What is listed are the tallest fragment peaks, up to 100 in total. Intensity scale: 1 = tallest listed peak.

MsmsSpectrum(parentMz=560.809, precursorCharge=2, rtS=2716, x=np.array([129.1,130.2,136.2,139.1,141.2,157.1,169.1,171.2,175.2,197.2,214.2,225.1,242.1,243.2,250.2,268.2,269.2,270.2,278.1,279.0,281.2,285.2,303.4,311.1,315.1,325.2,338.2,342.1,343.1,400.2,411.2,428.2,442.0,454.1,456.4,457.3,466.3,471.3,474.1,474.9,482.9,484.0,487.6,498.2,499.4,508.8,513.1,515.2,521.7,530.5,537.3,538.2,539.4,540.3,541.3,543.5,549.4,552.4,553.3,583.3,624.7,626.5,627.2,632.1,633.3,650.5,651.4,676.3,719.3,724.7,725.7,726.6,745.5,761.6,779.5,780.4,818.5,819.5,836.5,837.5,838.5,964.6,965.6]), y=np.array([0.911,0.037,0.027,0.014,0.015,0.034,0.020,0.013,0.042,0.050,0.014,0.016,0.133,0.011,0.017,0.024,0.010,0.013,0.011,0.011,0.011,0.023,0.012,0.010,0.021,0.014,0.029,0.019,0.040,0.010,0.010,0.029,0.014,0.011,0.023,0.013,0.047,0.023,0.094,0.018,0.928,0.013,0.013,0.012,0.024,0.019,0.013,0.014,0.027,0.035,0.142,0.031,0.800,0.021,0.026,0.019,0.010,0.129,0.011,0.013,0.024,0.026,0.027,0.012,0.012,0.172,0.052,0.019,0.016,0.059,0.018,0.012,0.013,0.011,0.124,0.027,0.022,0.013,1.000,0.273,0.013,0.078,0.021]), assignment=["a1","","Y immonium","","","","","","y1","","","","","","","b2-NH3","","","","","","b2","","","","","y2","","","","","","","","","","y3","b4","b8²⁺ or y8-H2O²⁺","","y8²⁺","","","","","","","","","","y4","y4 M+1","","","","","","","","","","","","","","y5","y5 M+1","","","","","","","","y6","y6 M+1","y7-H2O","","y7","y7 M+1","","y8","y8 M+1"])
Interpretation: (carb)-IKGELAQYR
Confidence: probable
Other contenders: none
Theoretical neutral mass: 1119.6037 Da
Intensity explained: 66%
Source protein: ATP synthase subunit alpha (atpA, A9W2R3)
Position in protein: 390-398
Species: Methylorubrum extorquens
Measured neutral mass: 1119.603 Da
Residues whose order the peaks leave open: none

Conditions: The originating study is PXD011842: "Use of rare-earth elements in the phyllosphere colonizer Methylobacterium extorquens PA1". The analysed material came from Methylorubrum extorquens PA1. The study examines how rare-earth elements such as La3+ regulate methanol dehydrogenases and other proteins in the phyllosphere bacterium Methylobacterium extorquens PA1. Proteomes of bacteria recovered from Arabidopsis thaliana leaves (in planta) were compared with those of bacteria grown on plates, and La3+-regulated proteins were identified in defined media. Conditions of this sample: strain: PA1; material: bacterial cells. Digestion of the proteins employed trypsin. MS/MS on Orbitrap Fusion, fragmentation by HCD. Fragment tolerance: 0.5 m/z.